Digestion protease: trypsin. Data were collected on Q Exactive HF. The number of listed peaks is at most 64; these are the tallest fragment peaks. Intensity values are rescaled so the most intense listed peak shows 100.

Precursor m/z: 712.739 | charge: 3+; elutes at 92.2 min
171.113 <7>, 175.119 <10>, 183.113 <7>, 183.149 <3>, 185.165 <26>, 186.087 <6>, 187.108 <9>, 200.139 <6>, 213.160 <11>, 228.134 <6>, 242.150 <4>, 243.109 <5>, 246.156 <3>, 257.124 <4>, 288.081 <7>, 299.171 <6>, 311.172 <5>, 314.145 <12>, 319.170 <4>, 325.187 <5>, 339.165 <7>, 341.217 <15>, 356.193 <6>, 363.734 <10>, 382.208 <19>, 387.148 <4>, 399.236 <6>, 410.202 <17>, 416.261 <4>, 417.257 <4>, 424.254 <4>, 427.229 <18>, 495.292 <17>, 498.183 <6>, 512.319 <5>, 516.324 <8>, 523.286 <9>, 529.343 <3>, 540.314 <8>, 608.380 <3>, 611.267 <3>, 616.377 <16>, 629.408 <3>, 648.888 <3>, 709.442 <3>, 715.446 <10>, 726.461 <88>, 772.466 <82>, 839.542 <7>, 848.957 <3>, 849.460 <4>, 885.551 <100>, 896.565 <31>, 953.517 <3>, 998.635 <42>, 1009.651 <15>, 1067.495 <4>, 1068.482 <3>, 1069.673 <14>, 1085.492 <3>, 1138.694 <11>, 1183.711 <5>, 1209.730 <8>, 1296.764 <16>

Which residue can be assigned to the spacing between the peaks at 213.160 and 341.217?
Measured gap 128.057 versus residue mass 128.059: a match to glutamine (Q).

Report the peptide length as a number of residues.
Its length is 20 residues.

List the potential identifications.
LVQVGDDISAELGIPIVNKR (confidence 0.99)

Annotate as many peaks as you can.
175.119	y(1)
417.257	y(3)
516.324	y(4)
629.408	y(5)
726.461	y(6)
363.734	y(6)++
839.542	y(7)
896.565	y(8)
1009.651	y(9)
1138.694	y(10)
1209.730	y(11)
1296.764	y(12)
648.888	y(12)++
848.957	y(16)++
213.160	b(2)
341.217	b(3)
953.517	y(18)-H2O++
185.165	a(2)
288.081	internal GDD
387.148	internal VGDD
424.254	internal PIVN
849.460	y(16)++ 13C
Probably co-isolated: LGANAILGVSIAVAR/2 at m/z 712.93, with b(2) 171.113, b(3) 242.150, y(2) 246.156, b(4) 356.193, y(4) 416.261, b(5) 427.229, y(5) 529.343, b(6) 540.314, y(6) 616.377, y(7) 715.446, y(8) 772.466, y(9) 885.551, y(10) 998.635, y(11) 1069.673, y(12) 1183.711